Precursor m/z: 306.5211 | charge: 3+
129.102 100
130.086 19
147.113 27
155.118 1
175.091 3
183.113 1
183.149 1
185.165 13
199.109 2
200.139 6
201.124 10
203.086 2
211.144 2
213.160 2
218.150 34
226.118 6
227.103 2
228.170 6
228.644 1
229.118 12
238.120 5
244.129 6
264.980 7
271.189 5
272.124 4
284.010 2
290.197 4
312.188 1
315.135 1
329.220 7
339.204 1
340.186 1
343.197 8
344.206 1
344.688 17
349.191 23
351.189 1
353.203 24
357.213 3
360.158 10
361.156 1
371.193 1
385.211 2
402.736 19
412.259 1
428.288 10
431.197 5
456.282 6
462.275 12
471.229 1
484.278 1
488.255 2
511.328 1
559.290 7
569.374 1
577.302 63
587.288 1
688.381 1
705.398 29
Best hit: IVKDIMAK - 99%
Mods: none
Formula: C41H76N10O11S
Monoisotopic mass: 916.5416 Da
Precursor mass error: -0.1 ppm
Bonds covered: 7 of 7
Species: Homo sapiens
Fragment matches:
- y_1-18, 129.102
- y_1-17, 130.086
- y_1, 147.113
- internal MA-28, 175.091
- a_2, 185.165
- y_2-18, 200.139
- y_2-17, 201.124
- internal MA, 203.086
- b_2, 213.160
- y_2, 218.150
- internal VK, 228.170
- b_4^2, 228.644
- internal DI, 229.118
- internal KD, 244.129
- internal VKD, 343.197
- y_6-17^2, 344.688
- y_3, 349.191
- y_6^2, 353.203
- internal KDI, 357.213
- internal DIM, 360.158
- y_7^2, 402.736
- a_4, 428.288
- internal DIMA, 431.197
- b_4, 456.282
- y_4, 462.275
- internal KDIM, 488.255
- y_5-18, 559.290
- y_5, 577.302
- y_6, 705.398

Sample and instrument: organism=Homo sapiens. Enzyme used for proteolysis: trypsin. Tandem mass spectra were obtained by HCD.